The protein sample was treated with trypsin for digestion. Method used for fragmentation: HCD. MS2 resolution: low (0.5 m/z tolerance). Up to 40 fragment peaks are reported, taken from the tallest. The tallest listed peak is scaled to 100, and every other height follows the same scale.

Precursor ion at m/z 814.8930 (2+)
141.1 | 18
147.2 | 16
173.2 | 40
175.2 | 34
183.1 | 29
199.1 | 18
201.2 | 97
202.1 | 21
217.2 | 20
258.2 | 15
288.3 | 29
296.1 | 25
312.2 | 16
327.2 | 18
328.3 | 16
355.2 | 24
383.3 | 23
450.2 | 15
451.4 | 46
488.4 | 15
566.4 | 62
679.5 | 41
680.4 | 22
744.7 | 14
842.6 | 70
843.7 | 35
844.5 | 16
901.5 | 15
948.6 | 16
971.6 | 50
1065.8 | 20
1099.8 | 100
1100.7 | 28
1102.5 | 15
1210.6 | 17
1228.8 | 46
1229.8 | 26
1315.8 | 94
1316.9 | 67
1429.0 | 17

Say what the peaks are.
[(175.2, "y1"), (288.3, "y2"), (451.4, "y3"), (566.4, "y4"), (679.5, "y5"), (842.6, "y6"), (971.6, "y7"), (1099.8, "y8"), (1228.8, "y9"), (1315.8, "y10"), (201.2, "b2"), (1210.6, "y9-H2O"), (183.1, "b2-H2O"), (296.1, "b3-H2O"), (383.3, "b4-H2O"), (173.2, "a2"), (680.4, "y5 isotope"), (843.7, "y6 isotope"), (1100.7, "y8 isotope"), (1229.8, "y9 isotope"), (1316.9, "y10 isotope")]

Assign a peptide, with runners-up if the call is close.
EALSEQEYLDYIR
Estimated probability: 0.99

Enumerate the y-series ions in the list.
y1, y2, y3, y4, y5, y6, y7, y8, y9 and y10.

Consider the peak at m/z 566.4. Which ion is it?
The ion y4 gives the peak at m/z 566.4; it corresponds to the last 4 residues (DYIR), charge 1+.

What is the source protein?
Quinate 5-dehydrogenase (DR_1392, Q9RUJ4), residues 253 to 265.